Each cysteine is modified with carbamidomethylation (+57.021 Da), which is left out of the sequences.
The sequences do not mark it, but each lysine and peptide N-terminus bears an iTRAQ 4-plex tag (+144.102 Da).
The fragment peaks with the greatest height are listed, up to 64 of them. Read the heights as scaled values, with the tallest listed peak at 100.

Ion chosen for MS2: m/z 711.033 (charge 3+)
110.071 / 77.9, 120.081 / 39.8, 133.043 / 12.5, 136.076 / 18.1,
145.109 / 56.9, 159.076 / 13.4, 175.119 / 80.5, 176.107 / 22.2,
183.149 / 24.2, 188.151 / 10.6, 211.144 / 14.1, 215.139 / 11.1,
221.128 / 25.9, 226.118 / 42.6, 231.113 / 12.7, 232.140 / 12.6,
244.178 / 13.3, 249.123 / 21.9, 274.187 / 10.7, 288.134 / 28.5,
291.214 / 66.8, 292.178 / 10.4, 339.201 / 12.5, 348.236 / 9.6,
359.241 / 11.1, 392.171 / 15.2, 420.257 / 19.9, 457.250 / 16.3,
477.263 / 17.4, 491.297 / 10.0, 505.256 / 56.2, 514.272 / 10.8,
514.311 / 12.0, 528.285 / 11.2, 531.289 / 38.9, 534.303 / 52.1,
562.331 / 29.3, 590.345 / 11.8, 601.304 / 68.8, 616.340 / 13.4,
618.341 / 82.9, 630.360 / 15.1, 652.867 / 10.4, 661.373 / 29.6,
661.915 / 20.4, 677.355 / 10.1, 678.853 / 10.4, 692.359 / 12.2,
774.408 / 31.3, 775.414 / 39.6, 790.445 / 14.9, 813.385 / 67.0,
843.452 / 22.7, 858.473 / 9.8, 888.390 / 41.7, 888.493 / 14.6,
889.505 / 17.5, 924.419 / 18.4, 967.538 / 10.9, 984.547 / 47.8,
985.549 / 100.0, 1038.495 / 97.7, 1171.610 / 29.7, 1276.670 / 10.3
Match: SCLLPQLHPQPDSGPQGR [99%]
PTMs: only the fixed ones | Elemental formula: C88[13C]3H147N28[15N]O28S | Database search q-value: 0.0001 | Protein's organism: Mus musculus | Precursor neutral mass: 2130.077 Da
Assigned peaks: imm. H 110.07, imm. C(cam) 133.04, intact tag 145.11, y1 175.12, b1 232.14, LPQ internal 339.20, b2 392.17, y4 457.25, a3 477.26, b3 505.26, y5 514.27, a4 590.35, y6 601.30, b4 618.34, y8 813.39, b6 843.45, y9-17 924.42, y10 1038.50

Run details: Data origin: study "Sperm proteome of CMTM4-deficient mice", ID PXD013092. Taxon: Mus musculus. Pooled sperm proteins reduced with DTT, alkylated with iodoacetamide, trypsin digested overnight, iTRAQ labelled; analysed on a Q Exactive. Recorded for this sample: material: sperm; itraq mix: Cmtm4 knockout and wild type. Cleavage enzyme: trypsin. The data come from Q Exactive.